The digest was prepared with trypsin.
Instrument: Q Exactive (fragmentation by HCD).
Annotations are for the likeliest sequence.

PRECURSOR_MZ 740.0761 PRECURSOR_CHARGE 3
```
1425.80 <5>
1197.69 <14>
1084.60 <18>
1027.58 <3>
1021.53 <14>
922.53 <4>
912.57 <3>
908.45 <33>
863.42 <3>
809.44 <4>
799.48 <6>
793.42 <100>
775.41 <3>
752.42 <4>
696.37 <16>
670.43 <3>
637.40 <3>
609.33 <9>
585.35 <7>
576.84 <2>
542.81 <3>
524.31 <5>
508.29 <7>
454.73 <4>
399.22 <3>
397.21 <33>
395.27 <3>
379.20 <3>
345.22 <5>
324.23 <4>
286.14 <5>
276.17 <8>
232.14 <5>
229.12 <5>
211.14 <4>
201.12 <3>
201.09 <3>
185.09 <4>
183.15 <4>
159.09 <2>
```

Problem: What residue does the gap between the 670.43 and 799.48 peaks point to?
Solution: Observed difference: 129.05. Matching residue: glutamate (E). Residue mass: 129.04.

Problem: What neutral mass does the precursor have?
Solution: In daltons, 2217.206, from (m/z − 1.00728) × 3.

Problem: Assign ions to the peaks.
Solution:
mz,ion
232.14,y2+ +GR
345.22,y3+ +I
508.29,y4+ +Y
609.33,y5+ +T
696.37,y6+ +S
793.42,y7+ +P
397.21,y7++
908.45,y8+ +D
454.73,y8++
1021.53,y9+ +L
276.17,b2+ +FK
670.43,b6+
799.48,b7+ +E
1027.58,b9+ +LD
1084.60,b10+ +G
542.81,b10++
1197.69,b11+ +L
1425.80,b13+ +LD
775.41,y7-H2O+
183.15,int. PI-CO
185.09,int. PS
201.09,int. AE
201.12,int. LD-CO
211.14,int. PI
229.12,int. LD
286.14,int. LDG
324.23,int. PIL
395.27,int. PILA
399.22,int. LDGL
524.31,int. PILAE
637.40,int. PILAEL

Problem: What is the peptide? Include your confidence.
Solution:
#1 FKPILAELDGLLDPSTYIGR (prob. 99%)

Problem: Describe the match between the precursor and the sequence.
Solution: The theoretical m/z is 740.0754, which gives an error of +0.9 ppm.